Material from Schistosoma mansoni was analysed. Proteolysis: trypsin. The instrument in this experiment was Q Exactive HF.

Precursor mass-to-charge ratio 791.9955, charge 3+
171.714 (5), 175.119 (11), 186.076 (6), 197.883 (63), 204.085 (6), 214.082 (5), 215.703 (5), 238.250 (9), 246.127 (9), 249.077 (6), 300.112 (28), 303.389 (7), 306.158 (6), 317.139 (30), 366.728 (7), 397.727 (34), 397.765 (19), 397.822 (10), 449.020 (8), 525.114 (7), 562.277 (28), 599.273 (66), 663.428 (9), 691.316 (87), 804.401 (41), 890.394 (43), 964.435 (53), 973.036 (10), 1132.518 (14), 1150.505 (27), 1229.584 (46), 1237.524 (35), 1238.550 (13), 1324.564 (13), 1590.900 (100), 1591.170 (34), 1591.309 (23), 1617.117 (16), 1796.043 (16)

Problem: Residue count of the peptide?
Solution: 19 residues in total.

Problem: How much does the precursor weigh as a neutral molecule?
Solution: 2372.965 Da, the result of (m/z minus 1.00728) times 3.

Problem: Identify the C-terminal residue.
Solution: The residue is arginine (R).

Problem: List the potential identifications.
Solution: C(+57.02)RPGQYQC(+57.02)SSGEC(+57.02)IEQQMR (confident)

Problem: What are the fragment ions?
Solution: y1 at 175.119, y2 at 306.158, y4 at 562.277, y5 at 691.316, y6 at 804.401, y7 at 964.435, y9 at 1150.505, y10 at 1237.524, y11 at 1324.564, b2 at 317.139, b5 at 599.273, b7 at 890.394, b2-17 at 300.112

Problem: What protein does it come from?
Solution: Basement membrane-specific heparan sulfate proteoglycan core protein (A0A5K4FGK9), residues 874 to 892 (not unique: other genes encoding it, 2).

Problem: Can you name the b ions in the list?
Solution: b2, b5 and b7.

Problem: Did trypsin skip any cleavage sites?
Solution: No site was missed.

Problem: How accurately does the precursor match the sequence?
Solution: Theoretical m/z 791.9979; mass error -3.0 ppm.